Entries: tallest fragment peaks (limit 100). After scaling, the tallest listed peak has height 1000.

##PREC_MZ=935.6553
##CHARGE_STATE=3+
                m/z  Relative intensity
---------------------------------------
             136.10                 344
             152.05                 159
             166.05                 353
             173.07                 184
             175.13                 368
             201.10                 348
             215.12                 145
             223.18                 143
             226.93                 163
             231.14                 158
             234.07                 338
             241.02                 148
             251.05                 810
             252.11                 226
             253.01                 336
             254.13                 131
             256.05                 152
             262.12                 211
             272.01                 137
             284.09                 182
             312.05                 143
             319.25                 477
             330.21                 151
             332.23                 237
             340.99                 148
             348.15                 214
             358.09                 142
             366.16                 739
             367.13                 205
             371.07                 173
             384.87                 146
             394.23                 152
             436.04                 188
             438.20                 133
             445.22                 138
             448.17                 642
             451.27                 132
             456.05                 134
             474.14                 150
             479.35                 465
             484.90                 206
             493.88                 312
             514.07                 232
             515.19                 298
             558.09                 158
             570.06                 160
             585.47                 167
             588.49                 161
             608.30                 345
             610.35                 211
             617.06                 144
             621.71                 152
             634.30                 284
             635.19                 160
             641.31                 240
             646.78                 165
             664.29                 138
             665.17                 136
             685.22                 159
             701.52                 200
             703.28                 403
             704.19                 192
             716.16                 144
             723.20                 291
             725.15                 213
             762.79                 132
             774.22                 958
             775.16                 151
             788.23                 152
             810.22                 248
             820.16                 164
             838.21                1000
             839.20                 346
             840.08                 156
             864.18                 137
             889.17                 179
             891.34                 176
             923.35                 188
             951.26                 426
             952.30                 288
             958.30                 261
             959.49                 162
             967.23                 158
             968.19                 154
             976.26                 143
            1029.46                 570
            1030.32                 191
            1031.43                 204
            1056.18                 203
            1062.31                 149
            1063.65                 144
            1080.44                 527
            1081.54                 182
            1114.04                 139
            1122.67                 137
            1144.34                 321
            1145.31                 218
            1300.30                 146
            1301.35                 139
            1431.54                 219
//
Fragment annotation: 175.13 y1+; 262.12 y2+; 319.25 y3+; 448.17 y4+; 634.30 y6+; 251.05 b2+; 366.16 b3+; 479.35 b4+; 608.30 b5+; 723.20 b6+; 838.21 b7+; 951.26 b8+; 1080.44 b9+; 967.23 b16++; 703.28 y7-H3PO4+; 774.22 y8-H3PO4+; 348.15 b3-H2O+; 223.18 a2+; 367.13 b3+ iso1; 704.19 y7-H3PO4+ iso1; 775.16 y8-H3PO4+ iso1; 839.20 b7+ iso1; 952.30 b8+ iso1; 1081.54 b9+ iso1
Rank 1: IHDLEDDLEMS(ph)S(ph)DASDAS(ph)GEEGSR
Assignment confidence: toss-up
Close rivals: IHDLEDDLEMS(ph)SDAS(ph)DAS(ph)GEEGSR [long shot]; IHDLEDDLEMSS(ph)DAS(ph)DAS(ph)GEEGSR [long shot]
These differ only in where the modification sits.
Species: Mus musculus | Measured neutral mass: 2803.944 Da

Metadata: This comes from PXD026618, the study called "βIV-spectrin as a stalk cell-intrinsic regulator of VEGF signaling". The sample analysed here came from Mus musculus. Sample details: material: endothelial cells; extract: phosphopeptide enrichment, TiO2. Spectra were acquired on Orbitrap Fusion Lumos. Expect fragment mass errors of up to 0.5 m/z.